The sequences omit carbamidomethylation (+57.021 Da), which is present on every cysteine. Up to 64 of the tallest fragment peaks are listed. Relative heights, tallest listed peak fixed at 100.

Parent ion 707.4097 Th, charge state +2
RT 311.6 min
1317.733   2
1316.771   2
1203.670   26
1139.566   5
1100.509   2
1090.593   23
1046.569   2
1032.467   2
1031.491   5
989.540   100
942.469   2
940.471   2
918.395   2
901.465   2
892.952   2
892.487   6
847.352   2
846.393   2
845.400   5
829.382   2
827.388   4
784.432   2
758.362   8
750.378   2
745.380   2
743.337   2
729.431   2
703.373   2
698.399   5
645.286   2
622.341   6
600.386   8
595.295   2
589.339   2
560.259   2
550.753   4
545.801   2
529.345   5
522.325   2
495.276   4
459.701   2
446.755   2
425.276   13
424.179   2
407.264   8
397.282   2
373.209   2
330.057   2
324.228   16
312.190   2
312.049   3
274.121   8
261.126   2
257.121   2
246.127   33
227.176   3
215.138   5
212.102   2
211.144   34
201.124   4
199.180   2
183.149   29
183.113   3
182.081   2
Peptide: PLLTPYEAAVALR
Confidence: near certain, 99%
Also possible: nothing close
Modifications: none
Precursor error: +1.5 ppm
Share of listed intensity explained: 68%
Bonds covered: 8 of 12
Species: Homo sapiens
Peak labels: a(2)+ 183.149, LL-CO internal 199.180, b(2)+ 211.144, LT internal 215.138, LL internal 227.176, PY internal 261.126, LTP internal 312.190, b(3)+ 324.228, a(4)+ 397.282, b(4)-H2O+ 407.264, b(4)+ 425.276, y(8)++ 446.755, y(9)++ 495.276, b(5)+ 522.325, y(5)+ 529.345, y(10)++ 545.801, y(6)+ 600.386, parent-H2O++ 698.399, y(7)+ 729.431, y(8)+ 892.487, y(9)+ 989.540, y(10)+ 1090.593, y(11)+ 1203.670, y(12)+ 1316.771

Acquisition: Material from Homo sapiens was analysed. The sample: material: cell lysate tryptic digest; method: 1D RP UHPLC-MS/MS, 600 min gradient. Digest: trypsin. Fragmented using HCD.